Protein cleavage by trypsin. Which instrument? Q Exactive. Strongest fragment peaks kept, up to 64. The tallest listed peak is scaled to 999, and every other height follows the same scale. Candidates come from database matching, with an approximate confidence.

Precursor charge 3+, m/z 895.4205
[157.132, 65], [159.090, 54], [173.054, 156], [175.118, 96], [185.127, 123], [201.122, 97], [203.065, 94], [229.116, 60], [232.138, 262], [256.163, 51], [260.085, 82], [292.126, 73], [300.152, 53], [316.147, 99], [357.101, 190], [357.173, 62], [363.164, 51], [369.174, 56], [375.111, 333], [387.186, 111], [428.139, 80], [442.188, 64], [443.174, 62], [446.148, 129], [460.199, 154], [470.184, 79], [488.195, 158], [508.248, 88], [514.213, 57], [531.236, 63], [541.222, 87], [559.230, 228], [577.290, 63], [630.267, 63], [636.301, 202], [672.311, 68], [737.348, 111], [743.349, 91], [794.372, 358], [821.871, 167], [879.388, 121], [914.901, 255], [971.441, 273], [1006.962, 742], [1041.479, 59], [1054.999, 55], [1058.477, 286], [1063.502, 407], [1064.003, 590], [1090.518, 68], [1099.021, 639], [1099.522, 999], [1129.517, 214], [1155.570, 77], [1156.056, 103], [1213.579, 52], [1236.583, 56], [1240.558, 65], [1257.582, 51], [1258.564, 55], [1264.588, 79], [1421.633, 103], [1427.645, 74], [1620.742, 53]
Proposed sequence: GDSDIAIALADTVYQAYTGTGAFEGR with a sodium ion in place of a proton (+21.982 Da) (unlocalised)
Confidence: 0.90
Neutral mass: 2683.240 Da
Marked peaks:
mz,ion
175.118,y1
232.138,y2
508.248,y4
636.301,y6
737.348,y7
369.174,y7++
794.372,y8
1058.477,y10
1129.517,y11
1257.582,y12
1620.742,y15
879.388,y16++
914.901,y17++
971.441,y18++
1006.962,y19++
1063.502,y20++
1099.021,y21++
1155.570,y22++
173.054,b2
260.085,b3
375.111,b4
488.195,b5
559.230,b6
672.311,b7
743.349,b8
1264.588,b13
1427.645,b14
1240.558,y12-NH3
1054.999,y20-NH3++
1090.518,y21-NH3++
357.101,b4-H2O
470.184,b5-H2O
541.222,b6-H2O
460.199,a5
531.236,a6
157.132,int IA-CO
185.127,int IA
201.122,int TV
203.065,int DS
229.116,int DI
256.163,int AIA
292.126,int YQ
300.152,int DIA
316.147,int SDI
363.164,int YQA
387.186,int SDIA
1064.003,y20++ isotope
1099.522,y21++ isotope